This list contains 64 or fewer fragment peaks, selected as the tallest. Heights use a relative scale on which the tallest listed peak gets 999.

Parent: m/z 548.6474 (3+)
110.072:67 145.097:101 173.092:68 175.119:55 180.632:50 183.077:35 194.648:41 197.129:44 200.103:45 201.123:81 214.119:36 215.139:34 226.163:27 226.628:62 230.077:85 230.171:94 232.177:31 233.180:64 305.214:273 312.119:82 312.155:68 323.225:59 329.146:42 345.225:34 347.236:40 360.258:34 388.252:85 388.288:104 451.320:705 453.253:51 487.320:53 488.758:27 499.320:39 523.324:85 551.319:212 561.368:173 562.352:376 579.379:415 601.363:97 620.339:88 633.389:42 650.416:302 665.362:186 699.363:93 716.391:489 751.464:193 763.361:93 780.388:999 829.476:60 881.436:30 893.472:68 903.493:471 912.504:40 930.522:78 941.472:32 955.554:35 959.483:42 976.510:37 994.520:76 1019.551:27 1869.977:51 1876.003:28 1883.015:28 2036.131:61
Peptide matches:
- [+304.2071]-M[+15.9949]VNDLTAQK[+304.2071], probability 0.99
Mods: a TMTpro tag on the N-terminus, oxidation on M1 and a TMTpro tag on K9
Chemical formula: C58[13C]14H124N14[15N]4O22S
Intensity explained: 71%
Cleavages seen: 7 of 8
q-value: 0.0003
Source protein: Myosin heavy chain, cardiac muscle isoform isoform X3 (LOC103050634, A0A9F2QWV4)
Residues: 1359-1367
Organism: Python bivittatus
Observed mass: 1642.920 Da
Interpreted peaks: [(451.320, "y1"), (226.163, "y1²⁺"), (579.379, "y2"), (650.416, "y3"), (751.464, "y4"), (551.319, "b2"), (665.362, "b3"), (780.388, "b4"), (893.472, "b5"), (994.520, "b6"), (561.368, "y2-H2O"), (562.352, "y2-NH3"), (633.389, "y3-NH3"), (487.320, "b2-CH4SO"), (601.363, "b3-CH4SO"), (716.391, "b4-CH4SO"), (763.361, "b4-NH3"), (829.476, "b5-CH4SO"), (930.522, "b6-CH4SO"), (976.510, "b6-H2O"), (523.324, "a2"), (145.097, "int. TA-CO"), (173.092, "int. TA"), (197.129, "int. LT-H2O"), (200.103, "int. AQ"), (214.119, "int. VN"), (215.139, "int. LT"), (230.077, "int. ND"), (329.146, "int. VND"), (305.214, "intact tag")]

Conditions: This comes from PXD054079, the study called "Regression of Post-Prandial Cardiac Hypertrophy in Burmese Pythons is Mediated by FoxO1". This one is from Python bivittatus. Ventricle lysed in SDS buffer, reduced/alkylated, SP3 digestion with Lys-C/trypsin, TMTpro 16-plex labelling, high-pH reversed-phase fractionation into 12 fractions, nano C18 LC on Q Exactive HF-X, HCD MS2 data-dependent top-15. Conditions of this sample: material: heart ventricle tissue; mixed: pooled feeding timepoints (TMT multiplex). The peptides result from digestion with trypsin. Instrument: Q Exactive HF-X. Where isotope peaks gave a fragment's charge, it was converted to its singly charged m/z.